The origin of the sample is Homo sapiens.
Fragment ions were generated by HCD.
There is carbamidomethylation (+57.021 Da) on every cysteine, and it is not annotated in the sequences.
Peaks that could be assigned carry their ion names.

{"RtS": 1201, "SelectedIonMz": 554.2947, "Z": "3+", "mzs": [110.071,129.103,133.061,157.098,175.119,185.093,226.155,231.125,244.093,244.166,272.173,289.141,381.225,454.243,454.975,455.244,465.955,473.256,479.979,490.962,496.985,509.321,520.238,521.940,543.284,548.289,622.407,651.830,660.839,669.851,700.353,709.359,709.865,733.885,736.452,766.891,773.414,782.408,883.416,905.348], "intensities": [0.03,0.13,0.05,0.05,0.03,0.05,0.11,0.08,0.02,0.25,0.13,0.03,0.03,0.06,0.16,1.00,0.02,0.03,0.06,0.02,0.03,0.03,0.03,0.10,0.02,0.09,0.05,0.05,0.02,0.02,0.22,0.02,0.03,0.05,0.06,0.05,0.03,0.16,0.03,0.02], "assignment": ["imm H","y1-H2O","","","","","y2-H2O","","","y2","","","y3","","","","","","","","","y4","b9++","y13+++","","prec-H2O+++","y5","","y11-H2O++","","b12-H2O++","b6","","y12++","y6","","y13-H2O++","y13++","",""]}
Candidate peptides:
1. PPKEEQSENLKHPK, 99%
Mods: none | Calculated monoisotopic mass: 1659.8580 Da | Bond coverage: 8 of 13 | Protein: Protein odr-4 homolog (ODR4, Q5SWX8) | Residues: 48-61 | Measured neutral mass: 1659.862 Da | Residues the ladder does not order: K3-Q6, S7-E8, P13-K14